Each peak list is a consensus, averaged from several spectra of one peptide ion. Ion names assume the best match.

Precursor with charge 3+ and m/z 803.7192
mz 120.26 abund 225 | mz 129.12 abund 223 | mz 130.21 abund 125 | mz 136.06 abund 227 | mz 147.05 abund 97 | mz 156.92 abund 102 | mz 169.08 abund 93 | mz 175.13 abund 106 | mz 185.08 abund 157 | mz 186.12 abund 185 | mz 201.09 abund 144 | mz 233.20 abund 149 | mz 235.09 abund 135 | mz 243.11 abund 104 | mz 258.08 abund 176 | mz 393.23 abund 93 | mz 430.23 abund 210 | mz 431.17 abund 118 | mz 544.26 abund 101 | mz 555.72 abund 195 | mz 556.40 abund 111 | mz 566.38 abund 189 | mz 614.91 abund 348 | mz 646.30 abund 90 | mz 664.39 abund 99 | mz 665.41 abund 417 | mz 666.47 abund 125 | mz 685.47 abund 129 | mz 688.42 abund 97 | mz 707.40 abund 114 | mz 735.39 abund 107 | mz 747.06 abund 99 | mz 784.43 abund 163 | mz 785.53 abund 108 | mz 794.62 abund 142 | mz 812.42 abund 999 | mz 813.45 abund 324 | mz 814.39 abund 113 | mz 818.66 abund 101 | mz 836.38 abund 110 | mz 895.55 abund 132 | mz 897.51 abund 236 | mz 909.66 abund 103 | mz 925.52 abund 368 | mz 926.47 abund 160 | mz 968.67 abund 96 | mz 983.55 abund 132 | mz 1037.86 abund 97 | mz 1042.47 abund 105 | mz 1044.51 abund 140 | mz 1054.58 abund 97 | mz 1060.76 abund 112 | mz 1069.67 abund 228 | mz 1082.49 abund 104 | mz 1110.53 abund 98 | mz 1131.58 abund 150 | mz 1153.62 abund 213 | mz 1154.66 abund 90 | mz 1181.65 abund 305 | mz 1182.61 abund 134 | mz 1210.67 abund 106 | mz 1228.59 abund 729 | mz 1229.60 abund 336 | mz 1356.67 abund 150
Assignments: 147.05 = y1, 393.23 = y3, 685.47 = y5, 1044.51 = y8, 1131.58 = y9, 1228.59 = y10, 614.91 = y10^2, 1356.67 = y12, 665.41 = b5, 812.42 = b6, 925.52 = b7, 1110.53 = b9, 1181.65 = b10, 1082.49 = b18^2, 784.43 = a6, 897.51 = a7, 129.12 = a1 or y1-H2O, 566.38 = b4 or y9^2, 120.26 = Imm-F, 136.06 = Imm-Y, 666.47 = b5 M+1, 813.45 = b6 M+1, 1182.61 = b10 M+1, 1229.60 = y10 M+1
Putative peptide: RMYDVFIQGAPSTEEYEFVK
Assignment confidence: 99%
Modifications: none | Elemental formula: C110H161N25O34S | Matched intensity: 55% | Backbone bonds with an ion: 12 of 19 | Order not shown by the fragments: R1-V5, T13-E15, Y16-E17

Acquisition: Sample organism: Zea mays. Which fragmentation method? HCD. MS2 resolution: low (0.5 m/z tolerance).